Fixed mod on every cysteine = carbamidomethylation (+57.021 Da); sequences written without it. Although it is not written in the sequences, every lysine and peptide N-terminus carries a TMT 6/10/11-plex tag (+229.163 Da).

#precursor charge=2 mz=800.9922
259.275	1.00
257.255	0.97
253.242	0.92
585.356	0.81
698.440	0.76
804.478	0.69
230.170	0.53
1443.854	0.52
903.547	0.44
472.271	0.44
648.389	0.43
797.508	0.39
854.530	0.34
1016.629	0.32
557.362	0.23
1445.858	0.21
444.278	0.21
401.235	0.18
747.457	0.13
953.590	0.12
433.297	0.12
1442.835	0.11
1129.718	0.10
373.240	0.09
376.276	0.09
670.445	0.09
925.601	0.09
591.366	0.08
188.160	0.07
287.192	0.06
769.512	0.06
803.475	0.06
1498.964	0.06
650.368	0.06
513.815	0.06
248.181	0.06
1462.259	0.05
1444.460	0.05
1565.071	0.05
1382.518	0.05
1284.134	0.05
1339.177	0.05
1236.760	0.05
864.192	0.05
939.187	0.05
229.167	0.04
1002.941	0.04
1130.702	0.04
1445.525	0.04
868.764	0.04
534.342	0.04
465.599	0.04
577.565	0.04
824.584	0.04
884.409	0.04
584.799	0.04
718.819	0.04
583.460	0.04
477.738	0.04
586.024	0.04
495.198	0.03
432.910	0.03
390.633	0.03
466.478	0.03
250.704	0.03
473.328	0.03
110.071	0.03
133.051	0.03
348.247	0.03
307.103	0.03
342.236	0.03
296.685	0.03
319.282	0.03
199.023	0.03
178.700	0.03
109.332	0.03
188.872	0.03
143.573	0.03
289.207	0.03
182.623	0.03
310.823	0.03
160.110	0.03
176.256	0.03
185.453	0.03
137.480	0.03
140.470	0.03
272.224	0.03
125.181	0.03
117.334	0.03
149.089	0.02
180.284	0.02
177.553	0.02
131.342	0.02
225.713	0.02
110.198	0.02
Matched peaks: 230.170 (whole tag), 287.192 (b1), 373.240 (a2), 376.276 (y1), 401.235 (b2), 433.297 (y2), 444.278 (a3), 472.271 (b3), 534.342 (y3), 557.362 (a4), 585.356 (b4), 591.366 (y4), 648.389 (y5), 670.445 (a5), 698.440 (b5), 747.457 (y6), 769.512 (a6), 797.508 (b6), 804.478 (y7), 854.530 (b7), 903.547 (y8), 925.601 (a8), 953.590 (b8), 1016.629 (y9), 1129.718 (y10)
ID: GNALLVGVGGTGK
Posterior probability: 99%
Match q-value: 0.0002 | Residues whose order the peaks leave open: none

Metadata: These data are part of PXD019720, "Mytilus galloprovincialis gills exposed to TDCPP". The origin of the sample is Mytilus galloprovincialis. Proteolysis was carried out with trypsin. The instrument was LTQ Orbitrap Elite.